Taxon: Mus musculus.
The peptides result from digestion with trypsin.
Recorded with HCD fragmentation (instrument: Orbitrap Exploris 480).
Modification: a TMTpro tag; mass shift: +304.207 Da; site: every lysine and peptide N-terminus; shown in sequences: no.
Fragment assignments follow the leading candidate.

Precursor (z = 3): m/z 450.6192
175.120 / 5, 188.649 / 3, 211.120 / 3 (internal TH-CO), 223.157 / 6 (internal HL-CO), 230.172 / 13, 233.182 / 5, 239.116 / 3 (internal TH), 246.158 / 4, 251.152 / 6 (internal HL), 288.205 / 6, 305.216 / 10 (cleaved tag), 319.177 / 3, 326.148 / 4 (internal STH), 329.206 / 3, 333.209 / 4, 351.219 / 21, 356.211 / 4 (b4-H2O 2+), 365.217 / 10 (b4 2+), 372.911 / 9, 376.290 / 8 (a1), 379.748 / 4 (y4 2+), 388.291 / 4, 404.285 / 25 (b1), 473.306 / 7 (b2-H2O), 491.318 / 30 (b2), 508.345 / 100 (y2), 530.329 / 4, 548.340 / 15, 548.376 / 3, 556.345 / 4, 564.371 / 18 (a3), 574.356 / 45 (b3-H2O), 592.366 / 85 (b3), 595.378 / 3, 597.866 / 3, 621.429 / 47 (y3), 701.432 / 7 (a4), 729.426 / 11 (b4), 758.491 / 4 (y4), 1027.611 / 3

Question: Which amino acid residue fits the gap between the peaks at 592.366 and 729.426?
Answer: A residue mass of 137.059, that of histidine (H), matches the observed gap of 137.060.

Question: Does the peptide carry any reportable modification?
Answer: No, none.

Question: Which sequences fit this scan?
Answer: VSTHLGK
Reliability: good, 90%

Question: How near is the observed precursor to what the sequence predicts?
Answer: Expected m/z 450.6181; deviation +2.5 ppm.